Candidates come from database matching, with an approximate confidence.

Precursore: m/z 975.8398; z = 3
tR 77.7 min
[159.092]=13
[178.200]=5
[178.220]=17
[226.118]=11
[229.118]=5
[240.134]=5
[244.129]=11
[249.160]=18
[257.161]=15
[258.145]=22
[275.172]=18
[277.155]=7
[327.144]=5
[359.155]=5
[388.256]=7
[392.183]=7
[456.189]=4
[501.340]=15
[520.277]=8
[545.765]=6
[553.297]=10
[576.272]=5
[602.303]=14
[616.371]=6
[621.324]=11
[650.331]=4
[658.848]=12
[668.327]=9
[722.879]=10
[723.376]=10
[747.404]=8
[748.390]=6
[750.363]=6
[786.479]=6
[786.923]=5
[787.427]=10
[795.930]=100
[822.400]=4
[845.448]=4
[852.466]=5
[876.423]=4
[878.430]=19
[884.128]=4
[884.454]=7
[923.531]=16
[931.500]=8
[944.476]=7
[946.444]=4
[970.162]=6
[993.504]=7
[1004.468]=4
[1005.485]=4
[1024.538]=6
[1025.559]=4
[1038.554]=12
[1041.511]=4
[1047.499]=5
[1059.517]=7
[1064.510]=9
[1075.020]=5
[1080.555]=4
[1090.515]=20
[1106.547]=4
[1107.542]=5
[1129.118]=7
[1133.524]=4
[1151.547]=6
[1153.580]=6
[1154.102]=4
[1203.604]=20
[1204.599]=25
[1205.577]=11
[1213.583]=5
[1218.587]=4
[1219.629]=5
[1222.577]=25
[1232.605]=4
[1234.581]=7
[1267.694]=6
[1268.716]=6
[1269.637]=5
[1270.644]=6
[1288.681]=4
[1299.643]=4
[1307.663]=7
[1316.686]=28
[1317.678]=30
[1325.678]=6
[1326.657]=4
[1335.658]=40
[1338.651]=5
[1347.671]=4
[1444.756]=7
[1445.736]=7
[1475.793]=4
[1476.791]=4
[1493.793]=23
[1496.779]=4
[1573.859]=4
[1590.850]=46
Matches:
1) YLDKTEQWSALPPETKDHAVDLIQK [99%]
Monoisotopic mass: 2924.4920 Da; Precursor error: +1.9 ppm; Matched intensity: 66%; Bond coverage: 19 of 24; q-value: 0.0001; Precursor neutral mass: 2924.498 Da; Stretches of unproven order: Y1-L2, P13-E14, T15-K16, A19-V20, Q24-K25
Peak assignments: [(275.172, "y2+"), (388.256, "y3+"), (501.340, "y4+"), (616.371, "y5+"), (786.479, "y7+"), (923.531, "y8+"), (1038.554, "y9+"), (1267.694, "y11+"), (1493.793, "y13+"), (747.404, "y13++"), (1590.850, "y14+"), (795.930, "y14++"), (852.466, "y15++"), (931.500, "y17++"), (1024.538, "y18++"), (1203.604, "y21++"), (845.448, "y22+++"), (277.155, "b2+"), (392.183, "b3+"), (520.277, "b4+"), (621.324, "b5+"), (750.363, "b6+"), (878.430, "b7+"), (1064.510, "b8+"), (1151.547, "b9+"), (576.272, "b9++"), (1222.577, "b10+"), (1335.658, "b11+"), (668.327, "b11++"), (944.476, "b16++"), (1269.637, "b22++"), (257.161, "y2-H2O+"), (258.145, "y2-NH3+"), (1475.793, "y13-H2O+"), (1476.791, "y13-NH3+"), (786.923, "y14-H2O++"), (787.427, "y14-NH3++"), (1316.686, "y23-NH3++"), (1133.524, "b9-H2O+"), (1317.678, "b23-NH3++"), (249.160, "a2+"), (1307.663, "a11+"), (970.162, "precursor-NH3+++"), (229.118, "internal-LD"), (244.129, "internal-DK"), (359.155, "internal-TEQ"), (553.297, "internal-PPETK"), (159.092, "Imm-W")]

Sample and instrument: Origin (species): Macaca mulatta. Experimental condition: material: depleted plasma; health: cortical injury of primary motor cortex; time: 14 days after injury (before second infusion). The proteins underwent trypsin digestion. The fragmentation method was HCD, and the measurements were made on Orbitrap Fusion Lumos.